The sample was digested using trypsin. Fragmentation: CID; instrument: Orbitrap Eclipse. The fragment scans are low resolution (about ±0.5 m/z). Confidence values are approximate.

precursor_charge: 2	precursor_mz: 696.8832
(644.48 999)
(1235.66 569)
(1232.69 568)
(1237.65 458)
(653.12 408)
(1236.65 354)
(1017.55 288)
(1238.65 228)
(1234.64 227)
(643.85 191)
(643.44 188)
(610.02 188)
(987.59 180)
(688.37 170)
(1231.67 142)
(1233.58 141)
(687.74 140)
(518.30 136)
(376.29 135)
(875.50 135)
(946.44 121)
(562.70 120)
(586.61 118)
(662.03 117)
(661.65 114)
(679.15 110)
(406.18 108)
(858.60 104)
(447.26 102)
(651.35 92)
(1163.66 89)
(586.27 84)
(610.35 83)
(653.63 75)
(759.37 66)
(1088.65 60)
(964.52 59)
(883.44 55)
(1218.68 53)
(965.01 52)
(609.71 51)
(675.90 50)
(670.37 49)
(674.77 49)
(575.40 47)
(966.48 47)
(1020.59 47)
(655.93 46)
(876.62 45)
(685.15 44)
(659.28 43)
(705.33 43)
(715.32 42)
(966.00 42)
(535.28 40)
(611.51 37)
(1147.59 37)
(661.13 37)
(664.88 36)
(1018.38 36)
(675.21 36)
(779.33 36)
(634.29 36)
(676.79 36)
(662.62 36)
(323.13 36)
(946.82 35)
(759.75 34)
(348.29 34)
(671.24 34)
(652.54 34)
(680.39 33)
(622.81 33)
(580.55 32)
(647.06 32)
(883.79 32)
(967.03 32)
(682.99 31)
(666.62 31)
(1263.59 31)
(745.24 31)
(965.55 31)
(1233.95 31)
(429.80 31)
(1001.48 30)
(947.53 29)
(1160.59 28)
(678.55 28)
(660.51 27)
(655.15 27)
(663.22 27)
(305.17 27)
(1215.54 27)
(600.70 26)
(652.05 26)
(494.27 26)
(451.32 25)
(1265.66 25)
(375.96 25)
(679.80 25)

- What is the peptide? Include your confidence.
    [TMTpro]-AAAGLAVEC[Carbamidomethyl]AR	almost certain

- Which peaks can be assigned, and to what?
  348.29: a(1)
376.29: b(1)
406.18: y(3)
447.26: b(2)
518.30: b(3)
535.28: y(4)
575.40: b(4)
634.29: y(5)
670.37: b(5)-H2O
687.74: p-H2O++
705.33: y(6)
858.60: b(7)
875.50: y(8)
876.62: y(8) iso1
946.44: y(9)
987.59: b(8)
1017.55: y(10)
1018.38: y(10) iso1
1147.59: b(9)
1218.68: b(10)

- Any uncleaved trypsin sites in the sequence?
  No, none.